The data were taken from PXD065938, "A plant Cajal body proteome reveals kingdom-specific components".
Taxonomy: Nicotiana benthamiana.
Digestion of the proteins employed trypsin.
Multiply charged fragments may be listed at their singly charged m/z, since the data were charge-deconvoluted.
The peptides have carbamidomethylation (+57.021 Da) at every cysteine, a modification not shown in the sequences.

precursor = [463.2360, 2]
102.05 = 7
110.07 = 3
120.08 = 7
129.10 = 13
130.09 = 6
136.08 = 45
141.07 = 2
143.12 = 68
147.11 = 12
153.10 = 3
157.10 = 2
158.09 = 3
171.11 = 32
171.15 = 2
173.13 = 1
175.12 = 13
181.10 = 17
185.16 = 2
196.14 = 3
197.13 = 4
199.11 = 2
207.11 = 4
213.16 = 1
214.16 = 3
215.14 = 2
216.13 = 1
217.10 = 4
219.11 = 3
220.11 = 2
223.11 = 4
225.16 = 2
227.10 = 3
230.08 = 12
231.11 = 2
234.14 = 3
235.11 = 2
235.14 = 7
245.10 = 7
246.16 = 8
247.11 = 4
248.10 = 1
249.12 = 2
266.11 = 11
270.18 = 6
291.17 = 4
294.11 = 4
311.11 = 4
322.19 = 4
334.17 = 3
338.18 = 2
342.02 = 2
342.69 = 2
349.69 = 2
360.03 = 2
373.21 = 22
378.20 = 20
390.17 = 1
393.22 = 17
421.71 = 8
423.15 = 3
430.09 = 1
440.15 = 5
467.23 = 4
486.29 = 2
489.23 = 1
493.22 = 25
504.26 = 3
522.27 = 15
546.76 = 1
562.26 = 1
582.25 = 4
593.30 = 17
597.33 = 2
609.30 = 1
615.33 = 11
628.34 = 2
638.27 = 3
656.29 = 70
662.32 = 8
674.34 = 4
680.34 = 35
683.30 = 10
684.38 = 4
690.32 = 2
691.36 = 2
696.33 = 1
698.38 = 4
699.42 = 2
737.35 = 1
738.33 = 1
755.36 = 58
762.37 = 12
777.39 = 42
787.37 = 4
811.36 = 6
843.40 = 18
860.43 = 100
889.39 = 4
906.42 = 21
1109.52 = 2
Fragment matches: 147.11: y(1) +K; 234.14: y(2) +S; 291.17: y(3) +G; 378.20: y(4) +S; 493.22: y(5) +D; 656.29: y(6) +Y; 755.36: y(7) +V; 171.11: b(2) +GL; 270.18: b(3) +V; 129.10: y(1)-H2O; 130.09: y(1)-NH3; 216.13: y(2)-H2O; 638.27: y(6)-H2O; 737.35: y(7)-H2O; 738.33: y(7)-NH3; 153.10: b(2)-H2O; 143.12: a(2); 423.15: int(YDSG); 136.08: Y immonium
Match: GLVYDSGSK 99%
Chemical formula: C40H64N10O15
Calculated monoisotopic mass: 924.4553 Da
Mass error: +2.4 ppm
Matched intensity: 39%